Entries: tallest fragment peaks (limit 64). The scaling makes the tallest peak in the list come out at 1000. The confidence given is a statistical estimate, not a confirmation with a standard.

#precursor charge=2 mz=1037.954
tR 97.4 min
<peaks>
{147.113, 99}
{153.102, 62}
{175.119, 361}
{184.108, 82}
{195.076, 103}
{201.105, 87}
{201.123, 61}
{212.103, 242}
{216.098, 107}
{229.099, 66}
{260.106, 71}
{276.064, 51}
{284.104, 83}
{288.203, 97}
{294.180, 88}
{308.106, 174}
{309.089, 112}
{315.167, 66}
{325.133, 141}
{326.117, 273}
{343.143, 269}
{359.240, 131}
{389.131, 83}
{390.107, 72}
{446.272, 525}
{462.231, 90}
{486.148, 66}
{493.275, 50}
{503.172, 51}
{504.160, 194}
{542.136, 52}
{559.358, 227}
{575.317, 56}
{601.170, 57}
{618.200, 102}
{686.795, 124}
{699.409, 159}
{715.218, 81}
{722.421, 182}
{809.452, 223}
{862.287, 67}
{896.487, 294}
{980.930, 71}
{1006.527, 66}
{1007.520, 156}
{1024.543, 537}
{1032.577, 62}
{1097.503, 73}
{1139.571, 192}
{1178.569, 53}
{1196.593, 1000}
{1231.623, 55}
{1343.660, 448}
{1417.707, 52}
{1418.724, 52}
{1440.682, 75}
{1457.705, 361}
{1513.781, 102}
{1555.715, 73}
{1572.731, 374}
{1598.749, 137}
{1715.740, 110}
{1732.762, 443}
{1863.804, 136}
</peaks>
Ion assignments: y1 at 175.119, y2 at 288.203, y3 at 359.240, y4 at 446.272, y5 at 559.358, y6 at 722.421, y7 at 809.452, y8 at 896.487, y9 at 1024.543, y10 at 1139.571, y11 at 1196.593, y12 at 1343.660, y13 at 1457.705, y14 at 1572.731, y15 at 1732.762, y16 at 1863.804, y17++ at 980.930, b2 at 212.103, b3 at 343.143, b4 at 503.172, b5 at 618.200, y9-H2O at 1006.527, y9-NH3 at 1007.520, y13-NH3 at 1440.682, y14-NH3 at 1555.715, y15-NH3 at 1715.740, b2-NH3 at 195.076, b3-H2O at 325.133, b3-NH3 at 326.117, b4-NH3 at 486.148, b5-NH3 at 601.170, b6-NH3 at 715.218, b7-NH3 at 862.287, a2 at 184.108, int(PM-CO) at 201.105, int(IS) at 201.123, int(QS) at 216.098, int(PM) at 229.099, int(C[+57.0215]D) at 276.064, int(PMC[+57.0215]) at 389.131, int(C[+57.0215]DN) at 390.107, int(PMC[+57.0215]D) at 504.160
Hits:
- NPMC[+57.0215]DNFGDQSSYISAIR	confident
Mods: carbamidomethylation on C4 | Explained intensity: 82% | Cleavages seen: 17 of 17 | Organism: Mus musculus | Observed mass: 2073.893 Da | Order taken from the database: none

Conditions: Sample source (organism): Mus musculus. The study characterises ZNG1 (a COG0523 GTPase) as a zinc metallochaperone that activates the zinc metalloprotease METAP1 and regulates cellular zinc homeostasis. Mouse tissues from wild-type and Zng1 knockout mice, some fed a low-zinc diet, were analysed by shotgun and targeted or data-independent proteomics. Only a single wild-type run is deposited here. Experimental condition: genotype: wild type. The protease used was trypsin. Fragmentation: HCD.